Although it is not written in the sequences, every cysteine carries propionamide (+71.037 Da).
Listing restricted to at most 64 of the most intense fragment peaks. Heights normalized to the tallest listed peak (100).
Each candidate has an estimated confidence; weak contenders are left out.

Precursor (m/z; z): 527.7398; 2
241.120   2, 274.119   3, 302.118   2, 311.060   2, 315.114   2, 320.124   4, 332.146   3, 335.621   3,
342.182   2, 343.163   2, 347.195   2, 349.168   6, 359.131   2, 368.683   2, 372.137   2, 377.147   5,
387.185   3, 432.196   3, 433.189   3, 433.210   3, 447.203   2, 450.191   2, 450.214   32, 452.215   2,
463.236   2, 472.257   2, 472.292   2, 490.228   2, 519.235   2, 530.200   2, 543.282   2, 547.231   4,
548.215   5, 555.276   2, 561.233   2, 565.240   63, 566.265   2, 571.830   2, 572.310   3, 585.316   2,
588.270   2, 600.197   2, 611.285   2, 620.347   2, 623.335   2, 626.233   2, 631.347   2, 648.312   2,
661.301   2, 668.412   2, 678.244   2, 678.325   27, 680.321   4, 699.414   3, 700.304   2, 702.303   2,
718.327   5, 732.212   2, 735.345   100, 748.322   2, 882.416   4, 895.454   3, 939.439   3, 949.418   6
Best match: DGFGIDTCR
Match probability: 99%
Modified residues: only the fixed ones
Theoretical neutral mass: 1053.4549 Da
Bonds covered: 7 of 8
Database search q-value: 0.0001
Taxon: Homo sapiens
Precursor neutral mass: 1053.465 Da
Termini: one end was not made by the enzyme
Order not shown by the fragments: C8-R9
Labelled peaks: y4-18^2 = 274.119 | b3-18 = 302.118 | b3 = 320.124 | y2 = 349.168 | b4-18 = 359.131 | b4 = 377.147 | internal-GIDT = 387.185 | y3-17 = 433.189 | internal-FGID = 433.210 | y3 = 450.214 | b5 = 490.228 | y4-18 = 547.231 | y4-17 = 548.215 | y4 = 565.240 | y5-17 = 661.301 | y5 = 678.325 | y6-17 = 718.327 | y6 = 735.345 | y7 = 882.416 | y8 = 939.439

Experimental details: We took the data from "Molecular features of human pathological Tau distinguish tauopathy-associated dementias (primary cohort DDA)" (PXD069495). Source organism: Homo sapiens. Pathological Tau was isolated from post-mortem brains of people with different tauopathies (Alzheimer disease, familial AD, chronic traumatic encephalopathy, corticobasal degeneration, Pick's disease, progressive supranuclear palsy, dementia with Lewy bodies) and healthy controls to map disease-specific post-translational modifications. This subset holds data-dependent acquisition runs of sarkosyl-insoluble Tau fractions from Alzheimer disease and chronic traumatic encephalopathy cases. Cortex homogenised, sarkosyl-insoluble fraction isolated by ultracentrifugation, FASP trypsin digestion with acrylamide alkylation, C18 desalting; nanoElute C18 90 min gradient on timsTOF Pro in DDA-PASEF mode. Recorded for this sample: material: cerebral cortex; clinical group: Alzheimer disease; extract: sarkosyl-insoluble fraction. The protein sample was treated with trypsin for digestion. The data come from timsTOF Pro.